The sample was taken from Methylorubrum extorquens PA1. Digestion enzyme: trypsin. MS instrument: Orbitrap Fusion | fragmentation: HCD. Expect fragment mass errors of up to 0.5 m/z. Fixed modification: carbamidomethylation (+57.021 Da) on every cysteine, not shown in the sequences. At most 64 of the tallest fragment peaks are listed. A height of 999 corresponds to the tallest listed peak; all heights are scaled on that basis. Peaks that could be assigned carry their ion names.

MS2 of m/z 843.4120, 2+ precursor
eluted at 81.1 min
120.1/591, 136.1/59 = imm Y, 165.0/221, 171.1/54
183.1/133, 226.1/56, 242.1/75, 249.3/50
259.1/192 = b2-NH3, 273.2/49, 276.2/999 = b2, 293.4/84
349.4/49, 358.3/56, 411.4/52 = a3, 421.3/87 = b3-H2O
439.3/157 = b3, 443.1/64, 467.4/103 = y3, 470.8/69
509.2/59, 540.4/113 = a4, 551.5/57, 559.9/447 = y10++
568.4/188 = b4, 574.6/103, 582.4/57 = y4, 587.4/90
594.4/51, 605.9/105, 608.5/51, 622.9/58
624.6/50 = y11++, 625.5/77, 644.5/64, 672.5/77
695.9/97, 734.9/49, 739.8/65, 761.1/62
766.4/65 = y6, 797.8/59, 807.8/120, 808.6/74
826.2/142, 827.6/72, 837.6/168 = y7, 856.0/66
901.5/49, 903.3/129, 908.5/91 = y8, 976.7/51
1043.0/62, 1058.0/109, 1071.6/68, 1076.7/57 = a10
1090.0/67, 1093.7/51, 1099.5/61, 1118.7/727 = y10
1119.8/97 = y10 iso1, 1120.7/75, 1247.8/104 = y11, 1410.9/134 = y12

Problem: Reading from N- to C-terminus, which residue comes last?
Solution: The residue is arginine (R).

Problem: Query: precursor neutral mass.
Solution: A neutral mass of 1684.809 Da follows from (m/z − 1.00728) × 2.

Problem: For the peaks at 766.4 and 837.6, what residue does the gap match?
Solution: Observed difference: 71.2. Matching residue: alanine (A). Residue mass: 71.0.

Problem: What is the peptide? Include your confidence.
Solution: FQYEPIAAALDYER
Confidence: 99%
Could also be: none found

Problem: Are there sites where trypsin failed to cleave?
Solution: No site was missed.